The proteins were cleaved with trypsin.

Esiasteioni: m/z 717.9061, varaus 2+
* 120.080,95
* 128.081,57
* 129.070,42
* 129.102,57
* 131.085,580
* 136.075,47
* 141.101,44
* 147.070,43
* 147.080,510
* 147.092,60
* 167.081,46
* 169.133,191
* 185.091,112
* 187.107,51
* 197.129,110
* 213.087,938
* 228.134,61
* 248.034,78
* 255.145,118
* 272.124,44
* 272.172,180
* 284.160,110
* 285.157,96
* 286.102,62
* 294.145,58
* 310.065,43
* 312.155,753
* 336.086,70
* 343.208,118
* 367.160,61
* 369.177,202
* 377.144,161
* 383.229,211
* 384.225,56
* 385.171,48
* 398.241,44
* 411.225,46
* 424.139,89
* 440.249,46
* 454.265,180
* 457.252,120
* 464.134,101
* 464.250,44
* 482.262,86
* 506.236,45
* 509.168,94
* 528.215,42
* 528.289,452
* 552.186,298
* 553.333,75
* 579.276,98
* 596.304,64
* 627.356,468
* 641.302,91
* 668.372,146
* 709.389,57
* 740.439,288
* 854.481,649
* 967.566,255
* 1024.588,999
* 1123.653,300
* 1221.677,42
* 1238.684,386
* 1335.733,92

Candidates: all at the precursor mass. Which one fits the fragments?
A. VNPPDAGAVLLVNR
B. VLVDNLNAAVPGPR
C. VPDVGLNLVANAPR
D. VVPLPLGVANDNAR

Which one? C, VPDVGLNLVANAPR. b and y ions that find a matching peak: 3 for A, 3 for B, 16 for C and 2 for D.

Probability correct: 0.99
Annotation: 169.13 = a2+, 185.09 = int PD-CO, 197.13 = b2+, 213.09 = int PD, 228.13 = int LN, 255.15 = y2-NH3+, 272.12 = int DVG, 272.17 = y2+, 284.16 = a3+, 285.16 = int GLN, 294.15 = b3-H2O+, 312.16 = b3+, 343.21 = y3+, 369.18 = int PDVG, 383.23 = a4+, 384.23 = int VGLN, 398.24 = int GLNL, 411.23 = b4+, 457.25 = y4+, 482.26 = int PDVGL, 528.29 = y5+, 596.30 = int PDVGLN, 627.36 = y6+, 668.37 = y13++, 709.39 = precursor-NH3++, 740.44 = y7+, 854.48 = y8+, 967.57 = y9+, 1024.59 = y10+, 1123.65 = y11+, 1238.68 = y12+, 1335.73 = y13+